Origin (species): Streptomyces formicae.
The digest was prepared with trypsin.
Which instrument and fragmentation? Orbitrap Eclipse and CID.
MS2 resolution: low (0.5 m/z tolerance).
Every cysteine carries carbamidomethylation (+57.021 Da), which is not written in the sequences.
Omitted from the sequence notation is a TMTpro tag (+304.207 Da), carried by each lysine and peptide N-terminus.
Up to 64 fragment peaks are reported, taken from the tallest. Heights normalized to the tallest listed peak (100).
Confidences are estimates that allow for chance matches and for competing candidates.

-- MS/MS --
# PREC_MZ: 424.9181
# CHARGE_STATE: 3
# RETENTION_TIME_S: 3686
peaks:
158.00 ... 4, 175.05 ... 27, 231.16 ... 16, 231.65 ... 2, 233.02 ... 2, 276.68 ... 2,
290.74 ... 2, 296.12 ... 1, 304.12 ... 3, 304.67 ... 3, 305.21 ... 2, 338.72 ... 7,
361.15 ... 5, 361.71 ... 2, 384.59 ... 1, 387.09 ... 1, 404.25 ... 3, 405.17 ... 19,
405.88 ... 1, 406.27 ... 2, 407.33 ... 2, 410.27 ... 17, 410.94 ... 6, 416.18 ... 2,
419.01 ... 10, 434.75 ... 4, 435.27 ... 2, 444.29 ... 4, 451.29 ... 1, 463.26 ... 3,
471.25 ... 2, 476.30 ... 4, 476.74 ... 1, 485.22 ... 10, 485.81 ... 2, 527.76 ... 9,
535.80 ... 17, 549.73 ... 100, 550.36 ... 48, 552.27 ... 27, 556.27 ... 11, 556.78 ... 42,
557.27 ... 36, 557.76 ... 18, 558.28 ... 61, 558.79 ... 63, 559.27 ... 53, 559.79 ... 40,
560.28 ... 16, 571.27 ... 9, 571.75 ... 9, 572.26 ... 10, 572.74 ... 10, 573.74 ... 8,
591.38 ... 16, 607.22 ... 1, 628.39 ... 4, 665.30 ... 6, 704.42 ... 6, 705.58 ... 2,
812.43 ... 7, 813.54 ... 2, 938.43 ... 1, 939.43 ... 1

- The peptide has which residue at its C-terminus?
  R = arginine.

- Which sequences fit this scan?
  - RFIFTER - very high

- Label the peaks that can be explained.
  y1-17 = 158.00, y1 = 175.05, b1(2+) = 231.16, y4(2+) = 276.68, y2 = 304.12, b2(2+) = 304.67, y3 = 405.17, parent-18(3+) = 419.01, b4(2+) = 434.75, b5-18(2+) = 476.30, b5(2+) = 485.22, b6(2+) = 549.73, y4 = 552.27, b2-17 = 591.38, y5 = 665.30, b3-17 = 704.42, b3-17 iso1 = 705.58, y6 = 812.43, y6 iso1 = 813.54

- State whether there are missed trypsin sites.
  1 altogether: after R1.

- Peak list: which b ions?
  b1, b2, b4, b5 and b6.

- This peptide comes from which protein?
  Small ribosomal subunit protein uS2 (rpsB, A0A291QG86), residues 29 to 35.